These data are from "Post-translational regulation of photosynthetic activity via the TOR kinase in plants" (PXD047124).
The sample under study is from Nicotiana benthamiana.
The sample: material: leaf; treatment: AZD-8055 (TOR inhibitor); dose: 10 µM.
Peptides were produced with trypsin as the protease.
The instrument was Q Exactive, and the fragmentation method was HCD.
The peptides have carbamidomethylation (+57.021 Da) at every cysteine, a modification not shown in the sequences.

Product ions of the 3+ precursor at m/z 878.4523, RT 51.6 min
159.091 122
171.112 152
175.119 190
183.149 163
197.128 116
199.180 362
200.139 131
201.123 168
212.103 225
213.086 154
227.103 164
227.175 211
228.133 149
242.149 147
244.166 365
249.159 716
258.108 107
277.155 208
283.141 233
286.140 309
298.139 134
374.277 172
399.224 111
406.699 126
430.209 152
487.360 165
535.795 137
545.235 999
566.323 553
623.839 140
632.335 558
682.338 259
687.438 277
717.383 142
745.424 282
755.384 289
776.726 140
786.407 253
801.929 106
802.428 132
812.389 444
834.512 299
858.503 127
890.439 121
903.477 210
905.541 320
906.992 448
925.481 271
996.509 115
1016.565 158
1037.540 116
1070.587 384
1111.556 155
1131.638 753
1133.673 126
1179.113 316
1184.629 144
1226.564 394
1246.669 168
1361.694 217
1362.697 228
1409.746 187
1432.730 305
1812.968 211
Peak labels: {"212.103": "internal PGG", "242.149": "internal GLA", "249.159": "a2", "277.155": "b2", "283.141": "internal PGGA", "298.139": "internal PEA", "374.277": "y3", "430.209": "internal PGGAF", "487.360": "y4", "545.235": "internal PGGAFD", "566.323": "y10(2+)", "623.839": "y11(2+)", "687.438": "y6", "786.407": "y23(3+)", "801.929": "y15(2+)", "802.428": "y15(2+) isotope", "834.512": "y7", "905.541": "y8", "906.992": "y17(2+)", "1131.638": "y10", "1179.113": "y23(2+)", "1246.669": "y11", "1361.694": "y12", "1362.697": "y12 isotope", "1432.730": "y13", "1812.968": "y17"}
Proposed sequence: IYPGGAFDPLGLADDPEAFAELKVK [0.99]
Molecular formula: C123H185N27O37
Calculated mass: 2632.3425 Da
Intensity explained: 50%
Bond coverage: 12 of 24
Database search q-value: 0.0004
Observed mass: 2632.335 Da
Stretches of unproven order: I1-Y2, P3-D8, P9-L10, G11-L12, P16-E17, A20-E21, K23-K25